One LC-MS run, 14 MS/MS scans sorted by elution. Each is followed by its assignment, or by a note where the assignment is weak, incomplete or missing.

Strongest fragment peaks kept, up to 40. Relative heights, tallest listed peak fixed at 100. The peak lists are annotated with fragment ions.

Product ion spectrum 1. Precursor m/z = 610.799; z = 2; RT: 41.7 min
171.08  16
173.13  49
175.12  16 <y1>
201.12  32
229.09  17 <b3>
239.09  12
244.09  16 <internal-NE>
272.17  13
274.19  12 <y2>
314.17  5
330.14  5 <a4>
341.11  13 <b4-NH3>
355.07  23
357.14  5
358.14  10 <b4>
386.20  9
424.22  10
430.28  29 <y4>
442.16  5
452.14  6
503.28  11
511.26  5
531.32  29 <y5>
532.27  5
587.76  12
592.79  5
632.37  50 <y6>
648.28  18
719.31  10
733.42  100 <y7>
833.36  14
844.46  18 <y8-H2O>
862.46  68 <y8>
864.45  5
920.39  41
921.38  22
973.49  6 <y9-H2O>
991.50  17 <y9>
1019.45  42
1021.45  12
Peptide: GGNEETTTGVVR picked at isotope +1
Estimated probability: 0.99
Chemical formula: C48H82N16O21 | Calculated monoisotopic mass: 1218.5840 Da | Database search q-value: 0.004

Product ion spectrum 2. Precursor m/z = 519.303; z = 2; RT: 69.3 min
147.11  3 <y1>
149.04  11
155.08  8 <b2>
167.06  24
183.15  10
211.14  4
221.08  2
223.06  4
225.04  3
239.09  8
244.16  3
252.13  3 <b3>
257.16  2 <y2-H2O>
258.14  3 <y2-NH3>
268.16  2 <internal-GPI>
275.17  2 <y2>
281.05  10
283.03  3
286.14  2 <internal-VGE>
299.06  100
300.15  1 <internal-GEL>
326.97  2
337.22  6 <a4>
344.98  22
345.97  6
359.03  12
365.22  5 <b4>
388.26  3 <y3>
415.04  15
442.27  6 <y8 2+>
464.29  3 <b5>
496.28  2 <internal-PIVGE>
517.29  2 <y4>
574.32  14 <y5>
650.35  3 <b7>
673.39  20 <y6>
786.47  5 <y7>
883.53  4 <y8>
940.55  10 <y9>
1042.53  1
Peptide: PGPIVGELQK
Estimated probability: 0.99
Chemical formula: C47H80N12O14 | Calculated monoisotopic mass: 1036.5917 Da | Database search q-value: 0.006

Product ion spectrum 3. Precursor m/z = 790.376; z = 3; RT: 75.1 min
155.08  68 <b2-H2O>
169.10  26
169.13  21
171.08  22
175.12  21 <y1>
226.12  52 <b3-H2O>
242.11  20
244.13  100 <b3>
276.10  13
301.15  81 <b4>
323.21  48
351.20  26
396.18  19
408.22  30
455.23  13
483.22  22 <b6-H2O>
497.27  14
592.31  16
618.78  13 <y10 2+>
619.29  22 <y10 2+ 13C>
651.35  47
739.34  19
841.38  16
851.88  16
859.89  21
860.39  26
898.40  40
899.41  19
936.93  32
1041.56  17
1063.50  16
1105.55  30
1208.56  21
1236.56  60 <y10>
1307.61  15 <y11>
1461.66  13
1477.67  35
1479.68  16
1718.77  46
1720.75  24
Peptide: TAAGAESPQTFAAEMREAWTSR picked at isotope +1
Estimated probability: 0.60

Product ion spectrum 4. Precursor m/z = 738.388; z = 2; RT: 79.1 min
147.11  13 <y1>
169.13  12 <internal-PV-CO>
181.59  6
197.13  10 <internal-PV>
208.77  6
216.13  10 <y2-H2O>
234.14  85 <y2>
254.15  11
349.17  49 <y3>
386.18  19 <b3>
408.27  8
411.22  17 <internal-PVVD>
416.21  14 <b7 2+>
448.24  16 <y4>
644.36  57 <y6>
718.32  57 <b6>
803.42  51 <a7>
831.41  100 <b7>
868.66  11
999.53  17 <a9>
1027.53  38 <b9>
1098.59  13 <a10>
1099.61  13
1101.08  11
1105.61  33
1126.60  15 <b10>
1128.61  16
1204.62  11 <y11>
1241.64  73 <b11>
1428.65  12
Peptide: RNDFGQLPVVDSK picked at isotope +1
Estimated probability: 0.99
Chemical formula: C64H103N19O21 | Calculated monoisotopic mass: 1473.7576 Da | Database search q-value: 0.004

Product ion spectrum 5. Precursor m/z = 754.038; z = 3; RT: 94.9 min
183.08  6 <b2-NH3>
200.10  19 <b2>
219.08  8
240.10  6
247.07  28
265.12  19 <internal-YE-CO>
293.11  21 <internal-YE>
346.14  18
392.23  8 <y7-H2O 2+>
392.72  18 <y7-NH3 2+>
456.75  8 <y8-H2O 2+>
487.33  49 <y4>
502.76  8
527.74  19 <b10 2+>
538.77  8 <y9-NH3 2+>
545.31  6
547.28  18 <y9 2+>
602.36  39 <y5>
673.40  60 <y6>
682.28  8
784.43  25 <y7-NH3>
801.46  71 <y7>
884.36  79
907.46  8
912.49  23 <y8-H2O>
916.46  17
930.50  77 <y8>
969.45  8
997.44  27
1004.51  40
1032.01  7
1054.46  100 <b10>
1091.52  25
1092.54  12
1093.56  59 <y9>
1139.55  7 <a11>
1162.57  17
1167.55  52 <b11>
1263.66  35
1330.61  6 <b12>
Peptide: AQSEHDAMIALYEQADALRK
Estimated probability: 0.90
Chemical formula: C96H154N28O33S | Calculated monoisotopic mass: 2259.0954 Da | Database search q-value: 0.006

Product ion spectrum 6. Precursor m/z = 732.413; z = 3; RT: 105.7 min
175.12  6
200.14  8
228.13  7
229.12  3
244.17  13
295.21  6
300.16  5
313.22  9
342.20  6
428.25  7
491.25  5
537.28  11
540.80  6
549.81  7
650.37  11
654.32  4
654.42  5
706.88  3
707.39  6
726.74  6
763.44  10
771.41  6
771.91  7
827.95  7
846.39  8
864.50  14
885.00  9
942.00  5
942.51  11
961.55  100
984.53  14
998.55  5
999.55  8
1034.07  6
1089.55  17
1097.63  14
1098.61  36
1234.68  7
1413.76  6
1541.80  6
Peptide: no reliable match

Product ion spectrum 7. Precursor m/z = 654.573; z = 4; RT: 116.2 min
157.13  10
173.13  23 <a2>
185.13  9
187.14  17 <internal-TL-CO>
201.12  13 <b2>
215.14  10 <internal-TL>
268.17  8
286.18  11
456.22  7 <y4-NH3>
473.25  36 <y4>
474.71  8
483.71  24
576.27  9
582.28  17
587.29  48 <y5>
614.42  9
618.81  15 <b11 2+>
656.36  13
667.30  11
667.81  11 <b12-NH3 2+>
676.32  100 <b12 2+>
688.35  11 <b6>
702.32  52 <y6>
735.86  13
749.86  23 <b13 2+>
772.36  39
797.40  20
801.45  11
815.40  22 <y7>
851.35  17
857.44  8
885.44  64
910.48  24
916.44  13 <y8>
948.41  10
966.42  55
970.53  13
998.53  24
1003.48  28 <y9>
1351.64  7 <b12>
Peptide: SIVNHHISSFNDFLSTLDNPNSR picked at isotope +1
Estimated probability: 0.99
Chemical formula: C113H172N34O38 | Calculated monoisotopic mass: 2613.2572 Da | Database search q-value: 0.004

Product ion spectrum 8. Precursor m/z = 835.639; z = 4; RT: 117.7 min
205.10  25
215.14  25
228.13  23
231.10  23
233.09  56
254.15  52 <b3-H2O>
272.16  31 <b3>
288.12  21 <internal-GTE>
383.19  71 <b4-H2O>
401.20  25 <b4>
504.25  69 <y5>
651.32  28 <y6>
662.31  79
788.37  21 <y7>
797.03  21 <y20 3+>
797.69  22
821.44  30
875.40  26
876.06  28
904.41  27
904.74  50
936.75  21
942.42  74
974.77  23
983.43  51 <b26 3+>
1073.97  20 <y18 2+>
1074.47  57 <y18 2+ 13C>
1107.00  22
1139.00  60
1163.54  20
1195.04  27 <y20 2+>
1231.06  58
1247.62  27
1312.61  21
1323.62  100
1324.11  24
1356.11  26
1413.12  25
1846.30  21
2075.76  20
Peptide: LGTEINSYALEMYERYPAAM[Oxidation]ETHFGGSQR picked at isotope +2
Estimated probability: 0.70
Not ruled out: LGTEINSYALEM[Oxidation]YERYPAAMETHFGGSQR picked at isotope +2 (confidence 0.20)

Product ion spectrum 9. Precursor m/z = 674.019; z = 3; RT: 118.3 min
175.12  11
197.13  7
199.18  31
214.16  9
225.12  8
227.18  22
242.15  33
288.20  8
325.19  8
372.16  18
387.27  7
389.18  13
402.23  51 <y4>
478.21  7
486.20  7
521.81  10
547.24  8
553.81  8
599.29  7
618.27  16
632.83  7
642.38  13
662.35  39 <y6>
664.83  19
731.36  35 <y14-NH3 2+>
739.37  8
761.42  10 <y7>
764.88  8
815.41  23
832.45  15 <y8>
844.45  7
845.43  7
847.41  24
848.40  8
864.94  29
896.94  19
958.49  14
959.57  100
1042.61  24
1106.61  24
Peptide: ETLPTSAQFNVAVPYPGTK
Estimated probability: 0.60

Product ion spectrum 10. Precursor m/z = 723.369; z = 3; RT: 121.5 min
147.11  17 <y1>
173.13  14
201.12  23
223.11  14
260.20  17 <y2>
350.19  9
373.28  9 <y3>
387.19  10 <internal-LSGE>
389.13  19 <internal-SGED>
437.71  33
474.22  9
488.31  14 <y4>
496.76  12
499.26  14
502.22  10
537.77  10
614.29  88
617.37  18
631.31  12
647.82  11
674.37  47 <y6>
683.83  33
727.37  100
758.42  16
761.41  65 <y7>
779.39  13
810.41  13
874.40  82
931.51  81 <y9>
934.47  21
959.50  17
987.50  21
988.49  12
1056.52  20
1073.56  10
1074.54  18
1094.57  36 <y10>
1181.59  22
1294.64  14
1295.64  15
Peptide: N[Deamidated]RLDEIMISYGLSGEDILK picked at isotope +1
Estimated probability: 0.60
Not ruled out: NRLDEIMISYGLSGEDILK picked at isotope +2 (confidence 0.30)

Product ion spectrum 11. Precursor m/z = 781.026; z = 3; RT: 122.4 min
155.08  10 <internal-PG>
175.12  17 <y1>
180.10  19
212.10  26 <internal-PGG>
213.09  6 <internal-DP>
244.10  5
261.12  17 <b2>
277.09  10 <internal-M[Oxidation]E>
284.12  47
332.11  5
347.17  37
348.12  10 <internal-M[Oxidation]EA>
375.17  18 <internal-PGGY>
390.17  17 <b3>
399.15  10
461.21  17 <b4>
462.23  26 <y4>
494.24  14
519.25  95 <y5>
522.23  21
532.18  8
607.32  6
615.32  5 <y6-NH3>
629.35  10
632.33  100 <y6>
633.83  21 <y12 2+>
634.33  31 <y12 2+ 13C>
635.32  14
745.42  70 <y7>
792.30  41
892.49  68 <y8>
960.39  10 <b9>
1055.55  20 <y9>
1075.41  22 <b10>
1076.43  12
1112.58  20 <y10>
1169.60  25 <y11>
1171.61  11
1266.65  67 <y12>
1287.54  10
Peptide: LM[Oxidation]EAGED[Methyl]PSDPGGYFLIGGTER
Estimated probability: 0.45
Not ruled out: LM[Oxidation]EAGE[Methyl]DPSDPGGYFLIGGTER (confidence 0.25); LM[Oxidation]EAGEDPSD[Methyl]PGGYFLIGGTER (confidence 0.15)

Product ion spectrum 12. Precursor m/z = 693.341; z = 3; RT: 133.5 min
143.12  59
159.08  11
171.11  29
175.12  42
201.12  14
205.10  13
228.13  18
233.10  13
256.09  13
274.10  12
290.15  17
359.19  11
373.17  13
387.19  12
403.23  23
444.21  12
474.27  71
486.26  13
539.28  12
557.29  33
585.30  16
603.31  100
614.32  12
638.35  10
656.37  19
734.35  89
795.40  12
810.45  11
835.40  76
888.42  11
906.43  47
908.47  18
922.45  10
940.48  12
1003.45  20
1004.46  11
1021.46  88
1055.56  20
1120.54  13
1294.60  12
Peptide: no confident match

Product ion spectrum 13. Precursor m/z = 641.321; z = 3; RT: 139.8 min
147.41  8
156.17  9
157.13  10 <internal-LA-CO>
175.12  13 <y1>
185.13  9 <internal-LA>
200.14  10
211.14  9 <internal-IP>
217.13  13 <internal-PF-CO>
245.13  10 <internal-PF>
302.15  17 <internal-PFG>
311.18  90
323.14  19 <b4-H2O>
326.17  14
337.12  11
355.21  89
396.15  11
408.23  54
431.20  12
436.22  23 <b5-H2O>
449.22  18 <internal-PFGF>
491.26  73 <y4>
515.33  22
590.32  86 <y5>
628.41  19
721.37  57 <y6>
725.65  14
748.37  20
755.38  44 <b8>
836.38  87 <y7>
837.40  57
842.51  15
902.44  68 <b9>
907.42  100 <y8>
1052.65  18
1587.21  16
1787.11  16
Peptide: EPGGIPFGFLADMVQSTR
Estimated probability: 0.90
Chemical formula: C86H132N22O26S | Calculated monoisotopic mass: 1920.9404 Da | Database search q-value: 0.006

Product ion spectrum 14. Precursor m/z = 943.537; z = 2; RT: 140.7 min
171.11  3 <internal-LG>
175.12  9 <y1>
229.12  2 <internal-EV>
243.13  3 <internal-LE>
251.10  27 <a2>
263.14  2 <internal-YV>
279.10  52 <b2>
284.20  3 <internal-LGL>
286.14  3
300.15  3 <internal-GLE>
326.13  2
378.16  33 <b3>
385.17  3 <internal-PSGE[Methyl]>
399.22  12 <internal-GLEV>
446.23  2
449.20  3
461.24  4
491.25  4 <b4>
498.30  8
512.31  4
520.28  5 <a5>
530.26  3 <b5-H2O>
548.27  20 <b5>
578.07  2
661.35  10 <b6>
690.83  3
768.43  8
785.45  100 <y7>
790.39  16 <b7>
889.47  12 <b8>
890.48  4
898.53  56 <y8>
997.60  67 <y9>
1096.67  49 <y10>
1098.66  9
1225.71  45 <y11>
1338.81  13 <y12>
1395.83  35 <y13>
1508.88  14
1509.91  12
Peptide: DYVLGLEVVLPSGE[Methyl]IIR
Estimated probability: 0.80

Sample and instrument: For digestion, trypsin was used. For these measurements the instrument was Q Exactive and fragmentation was done by HCD.